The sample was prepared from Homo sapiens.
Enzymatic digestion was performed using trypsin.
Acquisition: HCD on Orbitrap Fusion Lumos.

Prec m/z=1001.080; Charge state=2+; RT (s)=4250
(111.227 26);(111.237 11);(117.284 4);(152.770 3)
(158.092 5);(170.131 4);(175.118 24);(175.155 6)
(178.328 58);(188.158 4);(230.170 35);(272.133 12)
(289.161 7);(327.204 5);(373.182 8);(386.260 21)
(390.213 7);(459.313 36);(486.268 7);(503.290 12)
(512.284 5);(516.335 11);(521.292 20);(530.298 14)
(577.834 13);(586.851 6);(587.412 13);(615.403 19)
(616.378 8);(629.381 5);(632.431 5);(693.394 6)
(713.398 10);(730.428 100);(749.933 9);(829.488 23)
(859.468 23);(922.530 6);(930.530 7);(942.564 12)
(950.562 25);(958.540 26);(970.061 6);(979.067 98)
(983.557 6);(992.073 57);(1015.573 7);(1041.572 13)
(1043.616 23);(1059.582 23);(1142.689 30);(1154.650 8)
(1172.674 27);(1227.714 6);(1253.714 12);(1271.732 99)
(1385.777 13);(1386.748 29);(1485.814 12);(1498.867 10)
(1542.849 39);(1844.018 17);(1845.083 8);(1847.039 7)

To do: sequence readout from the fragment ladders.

With a charge of 2+, the precursor at m/z 1001.080 amounts to 2000.145 Da as a neutral molecule.

Stepping through the y ions from the C-terminus, beginning from water plus a proton (19.018):
y1 175.118: +156.100 = R
y2 289.161: +114.043 = N
y3 390.213: +101.052 = T
y4 503.290: +113.077 = L/I
y5 616.378: +113.088 = L/I
y7 829.488: +213.110 = a mass that would fit G + R, or N + V
y8 942.564: +113.076 = L/I
y9 1043.616: +101.052 = T
y10 1142.689: +99.073 = V
y12 1386.748: +244.059 = a mass that would fit D + E
y13 1485.814: +99.066 = V
y14 1542.849: +57.035 = G
From the end of the y ladder to the whole peptide (MH+): 458.30 = a mass that would fit K(+229.16) + T

b-ion series, N-terminus onward, starting at 1.007 (a proton):
b2 459.313: +458.306 = a mass that would fit K(+229.16) + T
b3 516.335: +57.022 = G
b4 615.403: +99.068 = V
b5 730.428: +115.025 = D
b6 859.468: +129.040 = E
b7 958.540: +99.072 = V
b8 1059.582: +101.042 = T
b9 1172.674: +113.092 = L/I
b10 1271.732: +99.058 = V
b11 1385.777: +114.045 = N
b12 1498.867: +113.090 = L/I

From these steps alone: (458.306 Da)GVDEVTLVNLLTNR. Read L as L or I.

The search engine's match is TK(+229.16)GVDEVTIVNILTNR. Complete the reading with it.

TK(+229.16) weighs 458.306, for the gap of 458.306.
Whole peptide: calculated 2000.147 Da, measured 2000.145.

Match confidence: 0.99
Assignments: 158.092 -> y1-NH3 | 175.118 -> y1 | 230.170 -> whole tag | 272.133 -> y2-NH3 | 289.161 -> y2 | 327.204 -> int IVN | 373.182 -> y3-NH3 | 390.213 -> y3 | 459.313 -> b2 | 486.268 -> y4-NH3 | 503.290 -> y4 | 516.335 -> b3 | 521.292 -> b8-H2O^2 | 530.298 -> b8^2 | 577.834 -> b9-H2O^2 | 615.403 -> b4 | 616.378 -> y5 | 629.381 -> int K(+229.16)GVD | 693.394 -> b11^2 | 713.398 -> b5-NH3 | 730.428 -> b5 | 749.933 -> b12^2 | 829.488 -> y7 | 859.468 -> b6 | 942.564 -> y8 | 950.562 -> y15^2 | 958.540 -> b7 | 992.073 -> prec-H2O^2 | 1041.572 -> b8-H2O | 1043.616 -> y9 | 1059.582 -> b8 | 1142.689 -> y10 | 1154.650 -> b9-H2O | 1172.674 -> b9 | 1253.714 -> b10-H2O | 1271.732 -> b10 | 1385.777 -> b11 | 1386.748 -> y12 | 1485.814 -> y13 | 1498.867 -> b12 | 1542.849 -> y14